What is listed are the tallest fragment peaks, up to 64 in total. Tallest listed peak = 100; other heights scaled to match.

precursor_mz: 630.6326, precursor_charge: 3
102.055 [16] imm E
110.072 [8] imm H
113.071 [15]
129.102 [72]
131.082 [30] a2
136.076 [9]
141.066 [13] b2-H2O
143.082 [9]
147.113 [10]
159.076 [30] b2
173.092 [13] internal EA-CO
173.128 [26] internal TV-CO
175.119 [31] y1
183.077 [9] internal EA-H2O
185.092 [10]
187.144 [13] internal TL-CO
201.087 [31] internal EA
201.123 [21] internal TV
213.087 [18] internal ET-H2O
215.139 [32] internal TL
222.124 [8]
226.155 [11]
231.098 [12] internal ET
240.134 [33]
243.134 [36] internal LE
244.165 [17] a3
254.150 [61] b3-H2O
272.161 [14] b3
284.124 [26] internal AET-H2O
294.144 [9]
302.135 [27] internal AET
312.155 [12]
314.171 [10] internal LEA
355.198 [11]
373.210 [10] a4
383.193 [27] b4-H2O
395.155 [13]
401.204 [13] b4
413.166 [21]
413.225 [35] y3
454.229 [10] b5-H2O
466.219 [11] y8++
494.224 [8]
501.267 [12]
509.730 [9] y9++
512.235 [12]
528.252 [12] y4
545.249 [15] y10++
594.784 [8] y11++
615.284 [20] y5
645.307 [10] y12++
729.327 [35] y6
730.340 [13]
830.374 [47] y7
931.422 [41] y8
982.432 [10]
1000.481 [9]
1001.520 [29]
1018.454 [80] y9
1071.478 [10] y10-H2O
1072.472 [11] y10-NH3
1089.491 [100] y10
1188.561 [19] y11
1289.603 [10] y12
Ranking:
1. GTLEAETVASTTNSDTHR: 99%
Precursor error: -0.2 ppm
Bond coverage: 14 of 17
Neutral mass: 1888.876 Da

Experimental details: Species sampled: Drosophila melanogaster. For digestion, trypsin was used. MS instrument: Q Exactive | fragmentation: HCD.